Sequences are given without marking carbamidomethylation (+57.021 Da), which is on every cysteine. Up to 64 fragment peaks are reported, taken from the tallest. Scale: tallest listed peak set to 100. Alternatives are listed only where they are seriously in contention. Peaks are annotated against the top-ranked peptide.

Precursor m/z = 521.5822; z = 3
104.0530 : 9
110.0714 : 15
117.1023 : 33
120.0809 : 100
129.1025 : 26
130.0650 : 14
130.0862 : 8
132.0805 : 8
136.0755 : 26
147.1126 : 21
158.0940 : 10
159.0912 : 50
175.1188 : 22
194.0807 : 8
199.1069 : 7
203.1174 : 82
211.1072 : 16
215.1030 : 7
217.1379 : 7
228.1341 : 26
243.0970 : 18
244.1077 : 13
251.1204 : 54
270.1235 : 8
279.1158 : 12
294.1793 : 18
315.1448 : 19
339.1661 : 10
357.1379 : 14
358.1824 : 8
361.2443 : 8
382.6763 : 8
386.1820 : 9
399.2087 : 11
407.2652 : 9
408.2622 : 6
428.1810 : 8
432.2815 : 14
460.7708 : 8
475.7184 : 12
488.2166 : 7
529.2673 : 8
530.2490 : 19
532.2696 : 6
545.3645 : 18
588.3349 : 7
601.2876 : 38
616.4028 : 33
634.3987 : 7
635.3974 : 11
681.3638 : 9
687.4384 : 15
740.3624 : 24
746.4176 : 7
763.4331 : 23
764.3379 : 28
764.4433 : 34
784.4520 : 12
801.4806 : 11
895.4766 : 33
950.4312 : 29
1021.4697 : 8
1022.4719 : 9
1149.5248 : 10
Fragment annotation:
175.1188 y(1)+ +R
399.2087 y(3)+ +HS
530.2490 y(4)+ +M
601.2876 y(5)+ +A
382.6763 y(6)++ +Y
950.4312 y(7)+ +W
475.7184 y(7)++
1021.4697 y(8)+ +A
1149.5248 y(10)+ +GA
228.1341 b(2)+ +VQ
158.0940 y(1)-NH3+
211.1072 b(2)-NH3+
315.1448 internal-WGA
386.1820 internal-WGAA
104.0530 immonium M
110.0714 immonium H
136.0755 immonium Y
159.0912 immonium W
1022.4719 y(8)+ iso1
Interpretation: VQWGAAWYAMHSR
How sure: secure
Mods: none | Chemical formula: C72H99N21O17S | Precursor mass error: -0.1 ppm | Share of listed intensity explained: 29% | Backbone bonds with an ion: 9 of 12 | Protein match: Solute carrier family 7 member 14 (Slc7a14, Q8BXR1) | Neutral mass: 1561.725 Da

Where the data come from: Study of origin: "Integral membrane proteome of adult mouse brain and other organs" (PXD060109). Organism(s): Mus musculus. Recorded for this sample: genotype: wild type; material: forebrain; extract: integral membrane fraction (carbonate-extracted); time: adult. Protein cleavage by trypsin.